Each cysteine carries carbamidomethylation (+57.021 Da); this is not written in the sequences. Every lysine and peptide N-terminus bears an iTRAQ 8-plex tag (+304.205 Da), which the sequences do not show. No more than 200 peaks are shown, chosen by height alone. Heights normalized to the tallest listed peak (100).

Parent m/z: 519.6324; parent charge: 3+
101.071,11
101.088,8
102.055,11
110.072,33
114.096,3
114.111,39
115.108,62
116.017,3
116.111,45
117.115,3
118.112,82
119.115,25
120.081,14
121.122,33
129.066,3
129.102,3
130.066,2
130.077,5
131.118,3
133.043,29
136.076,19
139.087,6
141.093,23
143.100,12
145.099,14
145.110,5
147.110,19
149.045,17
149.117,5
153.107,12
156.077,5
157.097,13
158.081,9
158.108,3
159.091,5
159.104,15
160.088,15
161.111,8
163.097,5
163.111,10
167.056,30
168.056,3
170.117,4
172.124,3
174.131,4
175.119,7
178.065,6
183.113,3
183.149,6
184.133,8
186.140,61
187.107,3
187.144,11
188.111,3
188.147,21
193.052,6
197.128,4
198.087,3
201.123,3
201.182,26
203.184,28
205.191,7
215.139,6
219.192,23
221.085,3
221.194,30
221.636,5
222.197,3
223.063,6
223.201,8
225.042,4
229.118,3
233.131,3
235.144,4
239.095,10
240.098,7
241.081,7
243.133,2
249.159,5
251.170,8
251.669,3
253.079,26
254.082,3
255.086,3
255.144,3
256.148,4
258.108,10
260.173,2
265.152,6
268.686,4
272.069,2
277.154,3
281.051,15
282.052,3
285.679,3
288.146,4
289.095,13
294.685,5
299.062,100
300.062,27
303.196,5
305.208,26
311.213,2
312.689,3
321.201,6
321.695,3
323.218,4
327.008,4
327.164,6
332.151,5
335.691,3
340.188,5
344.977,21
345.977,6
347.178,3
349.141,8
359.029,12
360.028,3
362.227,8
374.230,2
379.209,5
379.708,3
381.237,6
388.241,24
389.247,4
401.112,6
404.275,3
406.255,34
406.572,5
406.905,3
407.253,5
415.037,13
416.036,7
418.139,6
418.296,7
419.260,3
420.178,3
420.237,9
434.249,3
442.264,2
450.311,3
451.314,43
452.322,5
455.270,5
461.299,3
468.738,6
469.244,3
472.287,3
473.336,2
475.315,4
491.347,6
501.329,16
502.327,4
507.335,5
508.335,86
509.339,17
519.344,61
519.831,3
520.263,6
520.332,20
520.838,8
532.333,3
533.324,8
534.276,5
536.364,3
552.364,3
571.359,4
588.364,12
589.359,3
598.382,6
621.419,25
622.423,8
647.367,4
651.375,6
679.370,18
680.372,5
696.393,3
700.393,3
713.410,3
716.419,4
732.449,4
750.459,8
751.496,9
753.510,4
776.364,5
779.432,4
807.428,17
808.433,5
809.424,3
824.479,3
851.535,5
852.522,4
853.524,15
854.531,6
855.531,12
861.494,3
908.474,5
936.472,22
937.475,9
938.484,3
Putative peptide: TLCQELGK, high
Intensity explained: 34%; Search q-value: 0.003; Species: Penaeus vannamei
Matched peaks:
508.335: y2
118.112: tag reporter
115.108: tag reporter
116.111: tag reporter
451.314: y1
114.111: tag reporter
406.255: b1
121.122: tag reporter
133.043: C(cam) immonium
305.208: tag ion
621.419: y3
119.115: tag reporter
936.472: b5
679.370: b3
509.339: y2 M+1
807.428: b4
501.329: b2-H2O
101.071: Q immonium
102.055: E immonium
937.475: b5 M+1
622.423: y3 M+1
750.459: y4
651.375: a3
491.347: a2
808.433: b4 M+1
908.474: a5
680.372: b3 M+1
452.322: y1 M+1
732.449: y4-H2O
779.432: a4
861.494: y5-NH3
117.115: tag reporter
938.484: b5 M+2
311.213: y3^2

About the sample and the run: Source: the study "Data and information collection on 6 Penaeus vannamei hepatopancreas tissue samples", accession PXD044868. Organism: Penaeus vannamei. The sample: material: hepatopancreas; treatment: white spot syndrome virus infection; time: 12 h post infection. Protease for the digest: trypsin. Acquisition was done on Q Exactive HF.